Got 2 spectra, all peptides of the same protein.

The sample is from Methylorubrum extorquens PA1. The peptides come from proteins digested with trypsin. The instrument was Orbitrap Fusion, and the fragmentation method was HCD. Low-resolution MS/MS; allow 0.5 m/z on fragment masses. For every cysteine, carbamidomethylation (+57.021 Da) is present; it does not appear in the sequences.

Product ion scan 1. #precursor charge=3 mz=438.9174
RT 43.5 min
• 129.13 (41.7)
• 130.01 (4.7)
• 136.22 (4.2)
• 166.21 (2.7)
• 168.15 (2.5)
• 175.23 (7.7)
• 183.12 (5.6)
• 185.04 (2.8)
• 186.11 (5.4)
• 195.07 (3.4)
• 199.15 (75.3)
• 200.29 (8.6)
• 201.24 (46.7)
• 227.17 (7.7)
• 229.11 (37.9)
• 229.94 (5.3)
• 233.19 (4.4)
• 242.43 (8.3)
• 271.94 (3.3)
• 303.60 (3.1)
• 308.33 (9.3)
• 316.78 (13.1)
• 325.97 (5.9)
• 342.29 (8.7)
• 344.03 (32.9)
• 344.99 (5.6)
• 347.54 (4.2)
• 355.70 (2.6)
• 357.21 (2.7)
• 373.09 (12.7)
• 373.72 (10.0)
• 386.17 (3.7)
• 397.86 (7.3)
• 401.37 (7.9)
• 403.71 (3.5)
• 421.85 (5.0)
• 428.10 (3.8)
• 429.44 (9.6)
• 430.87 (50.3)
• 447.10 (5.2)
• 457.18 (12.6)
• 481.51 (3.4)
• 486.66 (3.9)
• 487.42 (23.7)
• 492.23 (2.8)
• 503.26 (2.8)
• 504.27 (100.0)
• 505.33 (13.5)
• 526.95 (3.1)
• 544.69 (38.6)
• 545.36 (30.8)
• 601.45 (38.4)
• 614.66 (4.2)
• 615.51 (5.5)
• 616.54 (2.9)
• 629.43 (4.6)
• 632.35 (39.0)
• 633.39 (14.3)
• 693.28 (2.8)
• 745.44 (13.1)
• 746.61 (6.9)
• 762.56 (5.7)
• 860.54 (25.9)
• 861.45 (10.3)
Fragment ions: 175.23 -> y1; 504.27 -> y5; 632.35 -> y6; 316.78 -> y6 2+; 745.44 -> y7; 373.72 -> y7 2+; 860.54 -> y8; 430.87 -> y8 2+; 487.42 -> y9 2+; 544.69 -> y10 2+; 601.45 -> y11 2+; 227.17 -> b2; 199.15 -> a2; 342.29 -> b3 or b6 2+; 505.33 -> y5 13C; 633.39 -> y6 13C; 746.61 -> y7 13C; 861.45 -> y8 13C
Best candidate: LIDIDLKGGQSR (0.99)

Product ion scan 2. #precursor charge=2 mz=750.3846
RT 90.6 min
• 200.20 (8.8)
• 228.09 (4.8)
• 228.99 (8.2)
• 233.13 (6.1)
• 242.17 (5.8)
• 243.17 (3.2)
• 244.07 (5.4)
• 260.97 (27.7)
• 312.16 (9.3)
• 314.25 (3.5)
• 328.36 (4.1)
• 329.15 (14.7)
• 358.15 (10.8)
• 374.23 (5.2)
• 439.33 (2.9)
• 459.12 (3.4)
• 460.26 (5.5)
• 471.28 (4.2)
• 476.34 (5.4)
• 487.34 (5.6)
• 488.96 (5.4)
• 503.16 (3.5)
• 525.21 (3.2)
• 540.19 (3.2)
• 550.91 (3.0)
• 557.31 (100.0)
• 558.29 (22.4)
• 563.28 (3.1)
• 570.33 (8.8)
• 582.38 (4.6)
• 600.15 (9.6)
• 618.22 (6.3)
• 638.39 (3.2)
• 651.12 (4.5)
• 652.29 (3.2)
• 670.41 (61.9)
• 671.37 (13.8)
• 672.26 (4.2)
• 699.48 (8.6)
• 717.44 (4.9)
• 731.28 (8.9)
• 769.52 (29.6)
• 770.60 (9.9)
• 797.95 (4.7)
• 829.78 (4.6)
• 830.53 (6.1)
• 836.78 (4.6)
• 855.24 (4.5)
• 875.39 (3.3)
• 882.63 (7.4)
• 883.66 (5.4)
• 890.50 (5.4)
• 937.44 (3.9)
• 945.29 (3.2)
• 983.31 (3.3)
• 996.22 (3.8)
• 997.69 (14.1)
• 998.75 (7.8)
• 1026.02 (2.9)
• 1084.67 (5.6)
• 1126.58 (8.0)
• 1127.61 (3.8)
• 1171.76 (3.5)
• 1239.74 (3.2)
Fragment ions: 329.15 -> y3; 460.26 -> y4; 557.31 -> y5; 670.41 -> y6; 769.52 -> y7; 882.63 -> y8; 997.69 -> y9; 1126.58 -> y10; 1239.74 -> y11; 260.97 -> b2; 374.23 -> b3; 503.16 -> b4; 618.22 -> b5; 731.28 -> b6; 830.53 -> b7; 1171.76 -> b10; 312.16 -> y3-NH3; 540.19 -> y5-NH3; 600.15 -> b5-H2O; 233.13 -> a2; 558.29 -> y5 13C; 671.37 -> y6 13C; 770.60 -> y7 13C; 998.75 -> y9 13C; 1127.61 -> y10 13C
Best candidate: MEIEDLVLPMPGR (0.99)

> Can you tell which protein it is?
UDP-N-acetylmuramate--L-alanine ligase (murC, A9VWV4).

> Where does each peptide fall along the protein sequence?
LIDIDLKGGQSR (248-259), MEIEDLVLPMPGR (273-285).

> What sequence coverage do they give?
Residues covered: 25; residues in the protein: 468; coverage: 5%.